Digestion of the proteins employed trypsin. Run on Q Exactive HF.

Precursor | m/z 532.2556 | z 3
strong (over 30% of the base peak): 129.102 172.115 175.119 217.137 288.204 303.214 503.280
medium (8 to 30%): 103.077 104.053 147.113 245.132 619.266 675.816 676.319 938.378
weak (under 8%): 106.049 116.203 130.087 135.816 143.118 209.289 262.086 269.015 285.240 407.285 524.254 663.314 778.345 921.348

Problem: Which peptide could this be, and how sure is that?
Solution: MILGNKC[Carbamidomethyl]DMNDKR
Reliability: 99%

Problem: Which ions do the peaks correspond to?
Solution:
imm(M): 104.053
y1: 175.119
a2: 217.137
b2: 245.132
y2: 303.214
y10^2: 619.266
y5: 663.314
y11^2: 675.816
y11^2+i: 676.319
y6: 778.345
y7-NH3: 921.348
y7: 938.378

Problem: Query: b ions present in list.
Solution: b2.

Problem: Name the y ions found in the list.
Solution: y1, y2, y5, y6, y7, y10 and y11.